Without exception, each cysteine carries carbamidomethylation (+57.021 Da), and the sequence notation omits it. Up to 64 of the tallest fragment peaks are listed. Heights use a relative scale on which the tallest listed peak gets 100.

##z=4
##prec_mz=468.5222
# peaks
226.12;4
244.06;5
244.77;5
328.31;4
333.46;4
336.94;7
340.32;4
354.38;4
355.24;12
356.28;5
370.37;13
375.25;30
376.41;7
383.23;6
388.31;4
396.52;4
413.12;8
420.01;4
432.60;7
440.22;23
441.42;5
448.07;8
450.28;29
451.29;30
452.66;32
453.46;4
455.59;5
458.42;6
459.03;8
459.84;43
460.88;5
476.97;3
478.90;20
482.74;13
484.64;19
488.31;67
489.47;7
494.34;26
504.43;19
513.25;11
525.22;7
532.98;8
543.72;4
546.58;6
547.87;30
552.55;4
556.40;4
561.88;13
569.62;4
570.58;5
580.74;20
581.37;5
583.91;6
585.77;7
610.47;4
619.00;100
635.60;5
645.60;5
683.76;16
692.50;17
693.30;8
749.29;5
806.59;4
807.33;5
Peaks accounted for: no assignments
First choice: no peptide assigned
Observed mass: 1870.060 Da

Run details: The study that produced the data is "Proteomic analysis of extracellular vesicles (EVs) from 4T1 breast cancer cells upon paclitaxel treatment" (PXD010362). The sample was sourced from Mus musculus. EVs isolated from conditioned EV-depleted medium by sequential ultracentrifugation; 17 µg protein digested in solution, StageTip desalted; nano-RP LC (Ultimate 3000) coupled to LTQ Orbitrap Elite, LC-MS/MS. Conditions of this sample: strain: 4T1; material: extracellular vesicles; treatment: vehicle (cremophor); time: 72 h; medium: EV-depleted medium with 5% FBS. Data acquired on LTQ Orbitrap Elite. The fragment scans are low resolution (about ±0.5 m/z).